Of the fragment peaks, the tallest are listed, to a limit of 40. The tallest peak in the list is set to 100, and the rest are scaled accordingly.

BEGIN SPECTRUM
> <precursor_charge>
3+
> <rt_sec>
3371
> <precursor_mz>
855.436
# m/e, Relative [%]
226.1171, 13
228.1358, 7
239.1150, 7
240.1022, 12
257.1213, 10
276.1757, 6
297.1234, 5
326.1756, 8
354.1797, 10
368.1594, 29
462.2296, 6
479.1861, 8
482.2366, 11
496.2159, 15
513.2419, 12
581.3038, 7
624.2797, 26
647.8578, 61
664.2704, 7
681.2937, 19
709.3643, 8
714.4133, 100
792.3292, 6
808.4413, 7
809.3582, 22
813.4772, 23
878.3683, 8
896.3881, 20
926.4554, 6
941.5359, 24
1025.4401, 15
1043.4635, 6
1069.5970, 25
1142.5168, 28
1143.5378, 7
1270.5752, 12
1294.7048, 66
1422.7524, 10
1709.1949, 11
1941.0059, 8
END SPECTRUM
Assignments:
QP internal	226.12
VQ internal	228.14
b(2)	240.10
b(3)	368.16
b(4)-NH3	479.19
QPQQ internal	482.24
b(4)	496.22
QQQQ internal	513.24
PQQQV internal	581.30
b(5)	624.28
y(11)²⁺	647.86
b(6)-NH3	664.27
b(6)	681.29
y(6)	714.41
b(7)-NH3	792.33
b(7)	809.36
y(7)	813.48
b(8)-H2O	878.37
b(8)	896.39
y(8)	941.54
b(9)-H2O	1025.44
b(9)	1043.46
y(9)	1069.60
b(10)	1142.52
b(11)	1270.58
y(11)	1294.70
y(12)	1422.75
y(17)	1941.01
Best match: [-17.0265]-QQQQQGQSFVQPQQQVPVEITR 0.99
PTMs: cyclisation to pyroglutamate on the N-terminus
Chemical formula: C110H174N34O37
Backbone bonds with an ion: 14 of 21
Observed mass: 2563.286 Da

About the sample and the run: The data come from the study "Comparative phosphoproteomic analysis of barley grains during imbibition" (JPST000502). The digest was prepared with trypsin. Source instrument: TripleTOF 5600.